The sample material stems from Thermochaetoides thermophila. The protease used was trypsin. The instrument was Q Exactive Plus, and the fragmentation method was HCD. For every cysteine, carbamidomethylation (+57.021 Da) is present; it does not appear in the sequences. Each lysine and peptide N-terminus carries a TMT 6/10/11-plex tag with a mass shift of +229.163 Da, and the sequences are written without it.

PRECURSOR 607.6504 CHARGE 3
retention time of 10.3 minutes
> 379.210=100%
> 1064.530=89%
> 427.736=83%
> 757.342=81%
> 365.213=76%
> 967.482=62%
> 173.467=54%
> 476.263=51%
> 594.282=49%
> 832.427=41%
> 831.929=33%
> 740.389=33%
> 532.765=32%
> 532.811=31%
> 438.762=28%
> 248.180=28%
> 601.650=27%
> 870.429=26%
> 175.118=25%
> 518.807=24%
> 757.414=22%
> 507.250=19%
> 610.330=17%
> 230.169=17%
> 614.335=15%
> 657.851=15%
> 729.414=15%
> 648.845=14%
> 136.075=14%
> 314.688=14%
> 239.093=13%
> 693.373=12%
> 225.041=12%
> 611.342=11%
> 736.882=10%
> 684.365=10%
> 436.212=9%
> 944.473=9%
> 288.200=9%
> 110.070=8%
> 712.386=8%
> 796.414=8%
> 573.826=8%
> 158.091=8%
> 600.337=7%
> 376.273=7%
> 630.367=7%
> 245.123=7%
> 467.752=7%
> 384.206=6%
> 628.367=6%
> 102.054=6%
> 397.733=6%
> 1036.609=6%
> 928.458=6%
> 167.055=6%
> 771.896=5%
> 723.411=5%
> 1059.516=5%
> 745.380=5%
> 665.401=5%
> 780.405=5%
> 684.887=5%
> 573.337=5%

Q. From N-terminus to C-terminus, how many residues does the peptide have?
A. Length: 14 residues.

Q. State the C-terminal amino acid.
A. R, arginine.

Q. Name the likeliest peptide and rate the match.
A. RQNEPPIYSASSSR (0.99)

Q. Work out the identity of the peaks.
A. [(175.118, "y1"), (436.212, "y4"), (507.250, "y5"), (594.282, "y6"), (757.342, "y7"), (870.429, "y8"), (967.482, "y9"), (1064.530, "y10"), (532.765, "y10^2"), (628.367, "b3"), (314.688, "b3^2"), (757.414, "b4"), (379.210, "b4^2"), (427.736, "b5^2"), (476.263, "b6^2"), (532.811, "b7^2"), (614.335, "b8^2"), (657.851, "b9^2"), (693.373, "b10^2"), (736.882, "b11^2"), (780.405, "b12^2"), (158.091, "y1-NH3"), (245.123, "y2-NH3"), (611.342, "b3-NH3"), (740.389, "b4-NH3"), (467.752, "b6-NH3^2"), (648.845, "b9-H2O^2"), (684.365, "b10-H2O^2"), (771.896, "b12-NH3^2"), (729.414, "a4"), (601.650, "precursor-H2O^3"), (102.054, "Imm-E"), (136.075, "Imm-Y"), (230.169, "tag ion")]

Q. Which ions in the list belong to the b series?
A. b3, b4, b5, b6, b7, b8, b9, b10, b11 and b12.